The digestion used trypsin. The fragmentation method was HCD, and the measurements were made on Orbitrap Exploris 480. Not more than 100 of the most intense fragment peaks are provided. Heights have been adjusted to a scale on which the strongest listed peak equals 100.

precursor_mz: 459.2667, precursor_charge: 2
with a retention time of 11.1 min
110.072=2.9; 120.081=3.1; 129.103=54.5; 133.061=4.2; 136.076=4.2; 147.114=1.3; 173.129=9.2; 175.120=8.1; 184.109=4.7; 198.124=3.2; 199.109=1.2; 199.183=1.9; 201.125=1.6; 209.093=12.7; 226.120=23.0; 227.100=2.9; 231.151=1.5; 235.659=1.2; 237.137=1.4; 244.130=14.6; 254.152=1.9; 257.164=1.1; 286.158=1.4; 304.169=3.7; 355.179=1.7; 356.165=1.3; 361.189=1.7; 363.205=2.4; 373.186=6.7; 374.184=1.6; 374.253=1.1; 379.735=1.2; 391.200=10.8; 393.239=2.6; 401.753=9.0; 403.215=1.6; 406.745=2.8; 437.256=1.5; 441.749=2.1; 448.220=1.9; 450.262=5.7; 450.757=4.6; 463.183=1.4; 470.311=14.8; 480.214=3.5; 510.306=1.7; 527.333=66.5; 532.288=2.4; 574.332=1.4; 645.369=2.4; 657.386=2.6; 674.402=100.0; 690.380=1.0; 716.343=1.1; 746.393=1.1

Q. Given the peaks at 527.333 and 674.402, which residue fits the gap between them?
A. The observed gap, 147.069, agrees with the residue mass of phenylalanine (F), 147.068.

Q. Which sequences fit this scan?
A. DKFGPVVR, confident, 99%

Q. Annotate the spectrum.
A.
- imm F, 120.081
- y1+, 175.120
- b2-H2O+, 226.120
- y4++, 235.659
- b2+, 244.130
- int(GPV), 254.152
- y2-NH3+, 257.164
- a3+, 363.205
- b3-H2O+, 373.186
- b3+, 391.200
- y7-NH3++, 393.239
- y7++, 401.753
- b4+, 448.220
- p-H2O++, 450.262
- p-NH3++, 450.757
- y4+, 470.311
- y5-NH3+, 510.306
- y5+, 527.333
- y6+, 674.402

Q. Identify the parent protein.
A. Molybdopterin molybdenumtransferase (DEACI_2566, A0A8S0Y3B0), residues 190 to 197.

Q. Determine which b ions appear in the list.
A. b2, b3 and b4.

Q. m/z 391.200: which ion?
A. For m/z 391.200, the assignment is b3+: the first 3 residues (DKF), charge 1+.